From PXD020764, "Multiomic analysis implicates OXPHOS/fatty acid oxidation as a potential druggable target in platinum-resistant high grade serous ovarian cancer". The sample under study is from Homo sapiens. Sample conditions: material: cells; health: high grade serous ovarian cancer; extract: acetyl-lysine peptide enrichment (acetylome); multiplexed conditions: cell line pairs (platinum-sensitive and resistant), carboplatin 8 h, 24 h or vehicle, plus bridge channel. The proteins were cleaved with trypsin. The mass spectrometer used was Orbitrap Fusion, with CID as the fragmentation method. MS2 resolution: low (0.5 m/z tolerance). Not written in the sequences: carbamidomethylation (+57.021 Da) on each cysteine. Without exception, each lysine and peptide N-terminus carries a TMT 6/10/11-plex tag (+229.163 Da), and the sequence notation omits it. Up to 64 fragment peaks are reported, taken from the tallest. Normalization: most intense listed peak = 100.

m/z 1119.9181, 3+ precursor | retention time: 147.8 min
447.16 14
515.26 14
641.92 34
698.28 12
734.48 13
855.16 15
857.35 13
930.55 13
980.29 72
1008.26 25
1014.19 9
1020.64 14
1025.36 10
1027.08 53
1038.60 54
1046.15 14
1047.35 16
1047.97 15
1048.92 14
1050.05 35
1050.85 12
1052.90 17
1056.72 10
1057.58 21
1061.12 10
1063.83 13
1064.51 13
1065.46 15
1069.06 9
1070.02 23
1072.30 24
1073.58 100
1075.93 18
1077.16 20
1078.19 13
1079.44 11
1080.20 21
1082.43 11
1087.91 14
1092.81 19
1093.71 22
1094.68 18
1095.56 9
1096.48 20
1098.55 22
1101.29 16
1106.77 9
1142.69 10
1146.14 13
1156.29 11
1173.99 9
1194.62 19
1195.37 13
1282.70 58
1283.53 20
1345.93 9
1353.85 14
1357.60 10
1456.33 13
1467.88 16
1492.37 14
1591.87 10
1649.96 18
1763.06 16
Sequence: GLALNYSVFYYEIQNAPEQACHLAK (0.99)
PTMs: only the fixed ones | Elemental formula: C148[13C]8H235N35[15N]2O43S | Mass error: +1.6 ppm | Matched intensity: 38% | Bonds covered: 11 of 24 | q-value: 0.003 | Protein match: 14-3-3 protein gamma (YWHAG, P61981) | Taxon: Homo sapiens | Residues the ladder does not order: G1-V8, Y11-E12, P17-E18, Q19-A20, C21-L23, A24-K25
Fragment assignments:
447.16 14 y_2
515.26 14 ?
641.92 34 y_9++
698.28 12 ?
734.48 13 y_11++
855.16 15 y_13++
857.35 13 y_5
930.55 13 b_7-H2O
980.29 72 ?
1008.26 25 ?
1014.19 9 ?
1020.64 14 ?
1025.36 10 ?
1027.08 53 ?
1038.60 54 b_16++ or y_7-H2O
1046.15 14 ?
1047.35 16 ?
1047.97 15 ?
1048.92 14 ?
1050.05 35 ?
1050.85 12 ?
1052.90 17 ?
1056.72 10 y_7
1057.58 21 ?
1061.12 10 ?
1063.83 13 ?
1064.51 13 ?
1065.46 15 ?
1069.06 9 ?
1070.02 23 ?
1072.30 24 ?
1073.58 100 y_16-H2O++
1075.93 18 ?
1077.16 20 ?
1078.19 13 ?
1079.44 11 ?
1080.20 21 ?
1082.43 11 ?
1087.91 14 ?
1092.81 19 ?
1093.71 22 ?
1094.68 18 ?
1095.56 9 ?
1096.48 20 ?
1098.55 22 ?
1101.29 16 ?
1106.77 9 ?
1142.69 10 b_18-H2O++
1146.14 13 ?
1156.29 11 y_17++
1173.99 9 ?
1194.62 19 b_9
1195.37 13 ?
1282.70 58 y_9
1283.53 20 y_9 isotope
1345.93 9 ?
1353.85 14 y_10
1357.60 10 b_10
1456.33 13 b_23++
1467.88 16 y_11
1492.37 14 ?
1591.87 10 ?
1649.96 18 b_12
1763.06 16 b_13